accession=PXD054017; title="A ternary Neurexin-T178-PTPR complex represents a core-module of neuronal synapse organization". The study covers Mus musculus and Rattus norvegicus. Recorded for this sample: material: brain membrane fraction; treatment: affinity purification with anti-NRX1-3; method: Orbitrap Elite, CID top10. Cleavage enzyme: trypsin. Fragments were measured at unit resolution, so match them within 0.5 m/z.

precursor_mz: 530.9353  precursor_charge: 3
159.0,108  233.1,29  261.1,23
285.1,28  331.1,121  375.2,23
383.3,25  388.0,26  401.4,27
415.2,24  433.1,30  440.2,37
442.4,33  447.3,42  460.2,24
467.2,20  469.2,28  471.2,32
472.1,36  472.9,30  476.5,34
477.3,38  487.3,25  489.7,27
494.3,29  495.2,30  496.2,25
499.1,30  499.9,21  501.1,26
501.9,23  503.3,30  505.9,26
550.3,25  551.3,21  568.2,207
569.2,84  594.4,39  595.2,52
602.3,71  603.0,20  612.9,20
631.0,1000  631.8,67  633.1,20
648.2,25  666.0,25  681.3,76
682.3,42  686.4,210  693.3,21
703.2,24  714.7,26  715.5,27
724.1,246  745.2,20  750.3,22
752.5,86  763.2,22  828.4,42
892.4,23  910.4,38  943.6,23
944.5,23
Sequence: SGE(+57.02)GFIDFIGQVHK
Probability correct: 0.50
Runners-up: (+57.02)-SGEGFIDFIGQVHK (confidence 0.35)
Observed mass: 1589.784 Da
Identified fragments (best match):
- 331.1: b3
- 383.3: y3
- 388.0: b4
- 494.3: y4-17
- 550.3: y5-18
- 568.2: y5
- 569.2: y5 isotope
- 602.3: y10^2
- 631.0: y11^2
- 648.2: b6
- 681.3: y6
- 682.3: y6 isotope
- 724.1: y12^2
- 752.5: y13^2
- 763.2: b7
- 828.4: y7
- 910.4: b8